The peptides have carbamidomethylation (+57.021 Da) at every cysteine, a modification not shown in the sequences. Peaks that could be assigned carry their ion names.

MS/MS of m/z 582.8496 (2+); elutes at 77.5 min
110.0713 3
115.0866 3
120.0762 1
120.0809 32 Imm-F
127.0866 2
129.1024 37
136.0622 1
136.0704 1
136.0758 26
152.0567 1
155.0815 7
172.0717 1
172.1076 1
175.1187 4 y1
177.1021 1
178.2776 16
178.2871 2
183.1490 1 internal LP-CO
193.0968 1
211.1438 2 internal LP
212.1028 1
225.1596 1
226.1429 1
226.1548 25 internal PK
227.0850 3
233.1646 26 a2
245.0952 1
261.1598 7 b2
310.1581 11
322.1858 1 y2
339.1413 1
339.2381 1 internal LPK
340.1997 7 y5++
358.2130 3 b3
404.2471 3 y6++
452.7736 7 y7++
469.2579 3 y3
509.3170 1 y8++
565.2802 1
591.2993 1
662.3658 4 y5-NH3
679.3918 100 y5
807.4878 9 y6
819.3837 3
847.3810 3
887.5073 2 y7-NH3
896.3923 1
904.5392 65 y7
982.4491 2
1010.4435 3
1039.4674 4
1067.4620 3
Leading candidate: FLPKPLFFR
Chance of being right: 0.99
Molecular formula: C61H89N13O10 | Monoisotopic mass: 1163.6855 Da | Cleavages seen: 7 of 8 | From protein: Ribosomal RNA processing protein 1 homolog B (Rrp1b, Q91YK2)

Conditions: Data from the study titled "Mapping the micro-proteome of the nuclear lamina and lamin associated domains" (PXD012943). The sample material stems from Mus musculus. The digestion used trypsin. MS instrument: LTQ Orbitrap | fragmentation: HCD.